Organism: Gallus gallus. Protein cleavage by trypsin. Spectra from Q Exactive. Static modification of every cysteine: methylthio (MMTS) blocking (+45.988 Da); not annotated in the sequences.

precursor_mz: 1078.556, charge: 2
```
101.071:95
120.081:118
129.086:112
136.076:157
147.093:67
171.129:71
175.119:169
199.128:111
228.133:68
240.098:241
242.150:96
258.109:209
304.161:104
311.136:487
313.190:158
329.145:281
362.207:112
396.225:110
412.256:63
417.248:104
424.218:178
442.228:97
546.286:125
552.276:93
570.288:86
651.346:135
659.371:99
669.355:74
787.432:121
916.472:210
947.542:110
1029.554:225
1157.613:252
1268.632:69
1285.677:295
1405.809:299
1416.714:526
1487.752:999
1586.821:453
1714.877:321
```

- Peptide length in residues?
  18 residues in total.

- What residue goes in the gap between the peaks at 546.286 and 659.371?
  Gap 113.085: leucine or isoleucine (L/I), residue mass 113.084.

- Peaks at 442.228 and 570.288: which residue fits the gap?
  Subtraction gives 128.060, which matches the residue mass of glutamine (Q) (128.059).

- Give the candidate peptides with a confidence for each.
  EQALQVAMQQLEQLELER
Assignment confidence: 0.99

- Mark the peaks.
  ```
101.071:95 immonium Q
120.081:118 unknown
129.086:112 unknown
136.076:157 unknown
147.093:67 unknown
171.129:71 unknown
175.119:169 y1+
199.128:111 unknown
228.133:68 QV internal
240.098:241 b2-H2O+
242.150:96 LQ internal
258.109:209 b2+
304.161:104 y2+
311.136:487 b3-H2O+
313.190:158 unknown
329.145:281 b3+
362.207:112 unknown
396.225:110 unknown
412.256:63 ALQV internal
417.248:104 y3+
424.218:178 b4-H2O+
442.228:97 b4+
546.286:125 y4+
552.276:93 b5-H2O+
570.288:86 b5+
651.346:135 b6-H2O+
659.371:99 y5+
669.355:74 b6+
787.432:121 y6+
916.472:210 y7+
947.542:110 unknown
1029.554:225 y8+
1157.613:252 y9+
1268.632:69 unknown
1285.677:295 y10+
1405.809:299 unknown
1416.714:526 y11+
1487.752:999 y12+
1586.821:453 y13+
1714.877:321 y14+
```

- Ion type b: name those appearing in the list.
  b2, b3, b4, b5 and b6.

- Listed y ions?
  y1, y2, y3, y4, y5, y6, y7, y8, y9, y10, y11, y12, y13 and y14.